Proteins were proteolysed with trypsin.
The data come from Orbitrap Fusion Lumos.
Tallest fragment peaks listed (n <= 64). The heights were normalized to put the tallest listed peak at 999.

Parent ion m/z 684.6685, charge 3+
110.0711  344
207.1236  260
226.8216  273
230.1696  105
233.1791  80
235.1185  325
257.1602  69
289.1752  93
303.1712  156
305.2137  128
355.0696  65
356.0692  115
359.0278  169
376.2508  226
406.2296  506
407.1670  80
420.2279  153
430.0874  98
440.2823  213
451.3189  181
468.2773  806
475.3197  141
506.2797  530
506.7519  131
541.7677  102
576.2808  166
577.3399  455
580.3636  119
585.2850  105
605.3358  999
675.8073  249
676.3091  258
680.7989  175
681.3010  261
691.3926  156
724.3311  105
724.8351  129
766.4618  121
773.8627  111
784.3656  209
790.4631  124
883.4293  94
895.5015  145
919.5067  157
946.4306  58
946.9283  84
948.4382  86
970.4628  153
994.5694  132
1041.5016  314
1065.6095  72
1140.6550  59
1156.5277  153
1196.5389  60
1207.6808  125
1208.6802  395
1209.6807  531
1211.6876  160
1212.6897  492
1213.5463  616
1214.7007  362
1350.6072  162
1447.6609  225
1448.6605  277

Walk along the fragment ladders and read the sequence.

Precursor m/z 684.6685 at 3+ works out to 2050.984 Da neutral mass.

Starting from water plus a proton (19.018), the y series reads from the C-terminus:
y ion 506.2797: +487.2619 = residues not identified by this step
y ion 784.3656: +278.0859 = a gap that could be D + Y, or M + M(+15.99)
y ion 883.4293: +99.0637 = V
y ion 970.4628: +87.0335 = S
y ion 1041.5016: +71.0388 = A
y ion 1156.5277: +115.0261 = D
y ion 1213.5463: +57.0186 = G
y ion 1350.6072: +137.0609 = H
y ion 1447.6609: +97.0537 = P
What remains between the final y ion and the whole peptide (MH+)? 604.33 = a gap that could be H + Y, or N + W, after taking off the terminal +304.21

With a proton (1.007) as the starting point, the b ladder from the N-terminus reads:
b1 468.2773: +467.2700 = Y with the terminal +304.21
b2 605.3358: +137.0585 = H

What the steps support is (+304.21)-YHPHGDASV<gap 278.0859><gap 487.2619>; they leave the rest open.

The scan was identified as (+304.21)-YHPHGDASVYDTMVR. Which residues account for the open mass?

278.0859 Da is YD, whose residues add up to 278.090.
487.2619 Da is TMVR, whose residues add up to 487.258.
The whole peptide comes to 2050.986 Da, against 2050.984 measured.

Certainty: 0.99
Assignments:
| m/z | ion |
|---|---|
| 110.0711 | imm(H) |
| 207.1236 | internal-HP-CO |
| 235.1185 | internal-HP |
| 257.1602 | y2-NH3 |
| 303.1712 | b2^2 |
| 305.2137 | whole tag |
| 407.1670 | internal-PHGD |
| 420.2279 | b4^2 |
| 440.2823 | a1 |
| 468.2773 | b1 |
| 506.2797 | y4 |
| 541.7677 | b7^2 |
| 576.2808 | b8-H2O^2 |
| 577.3399 | a2 |
| 585.2850 | b8^2 |
| 605.3358 | b2 |
| 675.8073 | y12^2 |
| 676.3091 | y12^2 M+1 |
| 724.3311 | y13^2 |
| 724.8351 | y13^2 M+1 |
| 773.8627 | b11^2 |
| 784.3656 | y6 |
| 883.4293 | y7 |
| 970.4628 | y8 |
| 1041.5016 | y9 |
| 1156.5277 | y10 |
| 1213.5463 | y11 |
| 1350.6072 | y12 |
| 1447.6609 | y13 |
| 1448.6605 | y13 M+1 |
Likely interfering peptide: (+304.21)-AVESVEK(+304.21) (2+, m/z 685.41): y1 451.3189, b2 475.3197, y2 580.3636, b4 691.3926, y4 766.4618, b5 790.4631, y5 895.5015, b6 919.5067, y6 994.5694